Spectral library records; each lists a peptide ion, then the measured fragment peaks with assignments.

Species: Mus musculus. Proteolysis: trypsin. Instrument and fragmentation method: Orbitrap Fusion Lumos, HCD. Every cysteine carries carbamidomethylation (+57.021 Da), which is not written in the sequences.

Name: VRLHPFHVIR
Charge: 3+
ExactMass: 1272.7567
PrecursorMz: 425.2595
masses: [750.438,737.288,713.470,676.340,671.397,636.246,600.383,524.329,521.217,506.320,501.315,478.325,472.326,402.243,387.271,384.731,361.729,340.171,336.203,288.203,262.669,251.150,239.666,223.156,217.132,215.138,214.017,212.021,210.025,201.123,197.128,194.994,194.010,178.263,178.053,175.119,161.026,129.102,125.984,120.080]
heights: [0.016,0.044,0.086,0.016,0.031,0.024,0.126,0.070,0.020,0.097,0.028,0.025,0.018,0.021,0.033,0.031,0.030,0.014,0.024,0.019,0.041,0.058,0.025,0.058,0.020,0.016,0.260,1.000,0.378,0.019,0.018,0.019,0.015,0.026,0.077,0.068,0.026,0.031,0.023,0.019]
ann: ["b6",null,null,null,"y5",null,null,"y4",null,"b4",null,"a4",null,null,"y3","y6²⁺",null,null,"y5²⁺","y2","y4²⁺",null,null,null,null,null,null,null,null,null,null,null,null,null,null,"y1",null,null,null,"b2-NH3²⁺"]
Chance of being right: 0.99